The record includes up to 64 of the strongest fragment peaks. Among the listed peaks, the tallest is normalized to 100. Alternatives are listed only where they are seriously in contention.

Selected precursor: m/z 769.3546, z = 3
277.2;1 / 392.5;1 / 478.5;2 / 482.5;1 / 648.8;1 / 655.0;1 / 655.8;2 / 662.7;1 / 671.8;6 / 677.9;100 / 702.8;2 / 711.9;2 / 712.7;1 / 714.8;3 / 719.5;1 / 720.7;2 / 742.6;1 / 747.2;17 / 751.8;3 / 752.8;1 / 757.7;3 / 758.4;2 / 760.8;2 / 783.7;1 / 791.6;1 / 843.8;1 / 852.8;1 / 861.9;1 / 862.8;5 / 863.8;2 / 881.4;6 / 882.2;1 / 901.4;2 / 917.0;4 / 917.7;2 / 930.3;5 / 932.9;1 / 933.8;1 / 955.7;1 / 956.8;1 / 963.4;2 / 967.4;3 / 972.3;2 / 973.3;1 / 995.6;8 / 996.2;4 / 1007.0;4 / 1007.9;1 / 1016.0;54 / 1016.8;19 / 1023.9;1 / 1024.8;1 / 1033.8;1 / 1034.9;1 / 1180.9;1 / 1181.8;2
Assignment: FEPTAGYHWFDGDGMLHGLR [90%]
Monoisotopic mass: 2305.0375 Da
Mass error: +1.9 ppm
Explained intensity: 19%
Observed mass: 2305.042 Da
Residues whose order the peaks leave open: F1-E2, T4-R20
Assigned peaks: y18++ (1016.0); y17++ (967.4)

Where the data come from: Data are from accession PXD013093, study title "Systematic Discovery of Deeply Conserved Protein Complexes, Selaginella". Material from Selaginella moellendorffii was analysed. Sample details: run type: fraction series; material: green tissue; extract: native protein extract, size exclusion chromatography; fraction: SEC fraction 20. enzyme=trypsin. MS used: Orbitrap Fusion Lumos. Expect fragment mass errors of up to 0.5 m/z.